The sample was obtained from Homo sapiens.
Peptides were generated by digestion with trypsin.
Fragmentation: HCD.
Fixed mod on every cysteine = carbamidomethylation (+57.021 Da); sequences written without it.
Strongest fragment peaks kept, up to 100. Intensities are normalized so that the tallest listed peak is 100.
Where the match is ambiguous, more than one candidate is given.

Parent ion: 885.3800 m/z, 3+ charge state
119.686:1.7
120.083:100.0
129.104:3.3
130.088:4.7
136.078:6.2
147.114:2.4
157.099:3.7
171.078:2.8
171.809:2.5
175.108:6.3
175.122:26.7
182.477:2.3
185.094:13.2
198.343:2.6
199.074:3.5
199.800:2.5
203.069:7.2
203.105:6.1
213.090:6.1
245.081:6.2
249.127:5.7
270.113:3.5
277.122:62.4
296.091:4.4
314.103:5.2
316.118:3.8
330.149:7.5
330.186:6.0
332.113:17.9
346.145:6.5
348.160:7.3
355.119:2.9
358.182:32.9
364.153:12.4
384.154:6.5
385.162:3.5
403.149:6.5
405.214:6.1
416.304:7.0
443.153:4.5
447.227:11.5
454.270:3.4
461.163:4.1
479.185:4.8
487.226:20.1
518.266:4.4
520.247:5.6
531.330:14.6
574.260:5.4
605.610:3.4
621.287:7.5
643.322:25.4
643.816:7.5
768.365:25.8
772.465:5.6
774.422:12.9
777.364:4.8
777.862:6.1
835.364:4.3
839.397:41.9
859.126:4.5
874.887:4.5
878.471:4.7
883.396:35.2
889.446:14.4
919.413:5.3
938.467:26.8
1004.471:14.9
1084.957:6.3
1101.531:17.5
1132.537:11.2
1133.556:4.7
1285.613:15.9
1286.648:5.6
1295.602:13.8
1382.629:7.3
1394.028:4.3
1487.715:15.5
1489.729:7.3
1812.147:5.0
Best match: [-17.0265]-QVFESDEAPDGNSYQDDQDDLKR
Estimated probability: 99%
Modified residues: cyclisation to pyroglutamate on the N-terminus; Theoretical neutral mass: 2653.1052 Da; Error: +4.9 ppm; Matched intensity: 47%; Cleavages seen: 14 of 22; Protein match: Dedicator of cytokinesis protein 7 (DOCK7, Q96N67); Measured neutral mass: 2653.118 Da
Peak labels:
120.083: immonium F
136.078: immonium Y
175.122: y1
270.113: internal PDG
314.103: internal ESD-H2O
316.118: internal DEA
330.186: a3
332.113: internal ESD
346.145: internal FES-H2O
358.182: b3
364.153: internal FES
384.154: internal PDGN
403.149: internal SDEA
416.304: y3
479.185: internal FESD
487.226: b4
531.330: y4
574.260: b5
774.422: y6
777.364: y13^2
777.862: y13^2 iso1
874.887: y15-NH3^2
883.396: y15^2
889.446: y7
1004.471: y8
1132.537: y9
1295.602: y10
1382.629: y11